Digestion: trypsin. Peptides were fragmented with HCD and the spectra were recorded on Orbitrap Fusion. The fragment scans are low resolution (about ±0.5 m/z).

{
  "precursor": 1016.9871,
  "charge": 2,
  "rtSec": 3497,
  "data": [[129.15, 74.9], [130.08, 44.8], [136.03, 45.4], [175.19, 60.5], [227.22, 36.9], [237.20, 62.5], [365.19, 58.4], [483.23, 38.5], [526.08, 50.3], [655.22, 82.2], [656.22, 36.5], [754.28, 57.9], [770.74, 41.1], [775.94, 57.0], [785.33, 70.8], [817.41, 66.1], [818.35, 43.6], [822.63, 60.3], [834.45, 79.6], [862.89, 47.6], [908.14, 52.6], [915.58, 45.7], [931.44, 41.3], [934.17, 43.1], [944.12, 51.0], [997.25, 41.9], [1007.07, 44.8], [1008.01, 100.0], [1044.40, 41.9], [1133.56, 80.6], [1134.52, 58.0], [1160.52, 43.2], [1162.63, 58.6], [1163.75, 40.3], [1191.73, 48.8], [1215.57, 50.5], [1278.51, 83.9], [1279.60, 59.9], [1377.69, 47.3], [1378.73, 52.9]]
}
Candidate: TTGEHEVSFQVHSEVFAK as its M+1 isotope, 70% / TTGEHEVSFQ[Deamidated]VHSEVFAK, 10%
The 1 Da shift has two readings: isotope or deamidation.
Measured neutral mass: 2031.960 Da (M+1 peak)
Fragment matches (top candidate): y1-H2O (129.15); a2 (175.19); y3 (365.19); b5 (526.08); b6 (655.22); b6 M+1 (656.22); b7 (754.28); y7 (817.41); y7 M+1 (818.35); y14²⁺ (822.63); b15²⁺ (834.45); y16²⁺ (915.58); y9 (1044.40); y10 (1191.73); b11 (1215.57); y11 (1278.51); y11 M+1 (1279.60); y12 (1377.69)